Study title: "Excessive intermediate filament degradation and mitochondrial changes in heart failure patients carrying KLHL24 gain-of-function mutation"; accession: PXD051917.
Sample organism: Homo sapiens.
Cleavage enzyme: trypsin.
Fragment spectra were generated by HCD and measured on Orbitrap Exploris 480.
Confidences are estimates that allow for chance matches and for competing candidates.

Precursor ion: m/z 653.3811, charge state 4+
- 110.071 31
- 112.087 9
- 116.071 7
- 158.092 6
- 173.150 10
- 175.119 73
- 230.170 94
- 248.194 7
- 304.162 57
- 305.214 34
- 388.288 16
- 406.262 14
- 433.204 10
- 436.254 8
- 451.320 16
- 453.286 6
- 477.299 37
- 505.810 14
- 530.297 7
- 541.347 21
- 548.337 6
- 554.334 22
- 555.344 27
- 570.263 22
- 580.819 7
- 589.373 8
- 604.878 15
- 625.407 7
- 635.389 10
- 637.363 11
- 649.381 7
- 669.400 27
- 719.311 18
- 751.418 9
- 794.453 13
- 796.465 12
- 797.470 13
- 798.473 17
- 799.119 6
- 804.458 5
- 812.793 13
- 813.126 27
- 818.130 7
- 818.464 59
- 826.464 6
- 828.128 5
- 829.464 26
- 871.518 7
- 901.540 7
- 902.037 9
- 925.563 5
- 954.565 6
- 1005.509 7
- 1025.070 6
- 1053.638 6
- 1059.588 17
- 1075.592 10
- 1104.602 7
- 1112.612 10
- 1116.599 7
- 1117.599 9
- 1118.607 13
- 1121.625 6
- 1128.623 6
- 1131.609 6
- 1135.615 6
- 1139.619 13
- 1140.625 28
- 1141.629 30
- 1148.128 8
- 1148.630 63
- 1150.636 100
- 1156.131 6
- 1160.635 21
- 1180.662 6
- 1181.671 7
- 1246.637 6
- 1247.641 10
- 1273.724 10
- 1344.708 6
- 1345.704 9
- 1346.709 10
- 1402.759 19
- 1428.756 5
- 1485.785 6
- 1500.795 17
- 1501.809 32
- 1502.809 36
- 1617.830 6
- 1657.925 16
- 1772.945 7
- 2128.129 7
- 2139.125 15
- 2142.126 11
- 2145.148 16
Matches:
- (tmtpro)-TK(tmtpro)DGVVEITGK(tmtpro)HEER (99%)
PTMs: a TMTpro tag on the N-terminus, a TMTpro tag on K2 and a TMTpro tag on K11
Elemental formula: C95[13C]21H195N25[15N]6O35
Monoisotopic mass: 2609.4959 Da
Error: -0.2 ppm
Intensity explained: 34%
Bonds covered: 13 of 14
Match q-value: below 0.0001
Protein's organism: Homo sapiens
Measured neutral mass: 2609.495 Da
Peak annotations: 175.119 is y1+ +R; 304.162 is y2+ +E; 433.204 is y3+ +E; 570.263 is y4+ +H; 1059.588 is y6+ +GK(tmtpro); 530.297 is y6++; 1160.635 is y7+ +T; 580.819 is y7++; 1273.724 is y8+ +I; 637.363 is y8++; 1402.759 is y9+ +E; 751.418 is y10++ +V; 1657.925 is y12+ +GV; 829.464 is y12++; 1772.945 is y13+ +D; 406.262 is b1+ +(tmtpro)-T; 477.299 is b3++ +K(tmtpro)D; 505.810 is b4++ +G; 555.344 is b5++ +V; 604.878 is b6++ +V; 669.400 is b7++ +E; 158.092 is y1-NH3+; 796.465 is b10-NH3++; 110.071 is imm H; 112.087 is imm R-NH3; 305.214 is cleaved tag